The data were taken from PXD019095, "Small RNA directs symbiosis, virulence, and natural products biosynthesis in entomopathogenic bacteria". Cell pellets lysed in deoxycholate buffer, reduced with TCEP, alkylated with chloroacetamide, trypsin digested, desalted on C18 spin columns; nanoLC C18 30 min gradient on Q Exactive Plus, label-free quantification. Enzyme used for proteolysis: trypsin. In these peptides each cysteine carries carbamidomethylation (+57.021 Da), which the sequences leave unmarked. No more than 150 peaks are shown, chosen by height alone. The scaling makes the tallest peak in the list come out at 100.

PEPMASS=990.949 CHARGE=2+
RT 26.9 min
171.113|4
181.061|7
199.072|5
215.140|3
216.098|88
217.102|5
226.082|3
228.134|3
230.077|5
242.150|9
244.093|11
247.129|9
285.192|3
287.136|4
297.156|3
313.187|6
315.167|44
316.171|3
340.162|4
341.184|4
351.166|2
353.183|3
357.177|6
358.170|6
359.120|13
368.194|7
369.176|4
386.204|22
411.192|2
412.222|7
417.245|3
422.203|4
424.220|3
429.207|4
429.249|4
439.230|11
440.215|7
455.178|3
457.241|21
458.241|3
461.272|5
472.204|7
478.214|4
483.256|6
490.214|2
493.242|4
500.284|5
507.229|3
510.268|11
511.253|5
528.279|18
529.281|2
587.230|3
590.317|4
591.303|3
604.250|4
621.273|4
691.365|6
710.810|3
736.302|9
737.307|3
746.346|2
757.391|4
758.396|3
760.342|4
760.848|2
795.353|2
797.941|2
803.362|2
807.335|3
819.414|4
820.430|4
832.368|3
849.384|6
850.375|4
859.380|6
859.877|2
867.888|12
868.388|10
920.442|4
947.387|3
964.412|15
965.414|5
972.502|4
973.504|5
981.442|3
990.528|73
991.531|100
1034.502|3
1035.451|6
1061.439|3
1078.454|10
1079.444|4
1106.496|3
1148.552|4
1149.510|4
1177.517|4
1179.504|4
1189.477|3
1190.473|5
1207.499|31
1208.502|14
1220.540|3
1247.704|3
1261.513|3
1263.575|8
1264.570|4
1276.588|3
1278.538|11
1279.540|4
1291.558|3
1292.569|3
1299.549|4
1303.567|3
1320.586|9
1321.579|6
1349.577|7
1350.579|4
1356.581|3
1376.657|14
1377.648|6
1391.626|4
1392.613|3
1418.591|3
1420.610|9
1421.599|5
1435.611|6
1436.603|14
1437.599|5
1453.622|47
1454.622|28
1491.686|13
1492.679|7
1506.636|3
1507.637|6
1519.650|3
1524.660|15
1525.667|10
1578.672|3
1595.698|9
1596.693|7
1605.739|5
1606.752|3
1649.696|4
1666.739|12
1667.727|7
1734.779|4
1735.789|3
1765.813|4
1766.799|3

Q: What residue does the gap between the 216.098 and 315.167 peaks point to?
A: Measured gap 99.069 versus residue mass 99.068: a match to valine (V).

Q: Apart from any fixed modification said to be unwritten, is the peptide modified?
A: No, none.

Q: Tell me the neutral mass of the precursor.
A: Subtract 1.00728 from the m/z and multiply the result by 2: 1979.883 Da.

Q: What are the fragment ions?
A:
171.11 VA internal
199.07 b2-NH3
216.10 b2
217.10 b2 M+1
226.08 NE-H2O internal
228.13 QV internal
230.08 ND internal
242.15 VAA internal
244.09 NE internal
247.13 y2
297.16 b3-H2O
313.19 VAAA internal
315.17 b3
316.17 b3 M+1
357.18 NEL internal
359.12 DNE internal
368.19 b4-H2O
369.18 b4-NH3
386.20 b4
429.25 a5
439.23 b5-H2O
440.22 b5-NH3
457.24 b5
458.24 b5 M+1
472.20 y4-H2O
490.21 y4
500.28 a6
507.23 PGHTN internal
510.27 b6-H2O
511.25 b6-NH3
528.28 b6
529.28 b6 M+1
587.23 y5-H2O
621.27 PGHTNN internal
746.35 b15 2+
803.36 b16 2+
819.41 b9
859.38 b17-NH3 2+
859.88 b17-NH3 2+ M+1
867.89 b17 2+
868.39 b17 2+ M+1
1034.50 b11
1061.44 y9
1148.55 b12
1263.58 b13
1264.57 b13 M+1
1299.55 y11
1356.58 y12
1376.66 b14
1377.65 b14 M+1
1435.61 y13-H2O
1436.60 y13-NH3
1437.60 y13-NH3 M+1
1453.62 y13
1454.62 y13 M+1
1491.69 b15
1492.68 b15 M+1
1506.64 y14-H2O
1507.64 y14-NH3
1524.66 y14
1525.67 y14 M+1
1578.67 y15-NH3
1595.70 y15
1596.69 y15 M+1
1605.74 b16
1606.75 b16 M+1
1649.70 y16-NH3
1666.74 y16
1667.73 y16 M+1
1734.78 b17
1735.79 b17 M+1
1765.81 y17
1766.80 y17 M+1

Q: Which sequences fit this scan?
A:
#1 SQVAAAPGHTNNDLDNELD	99%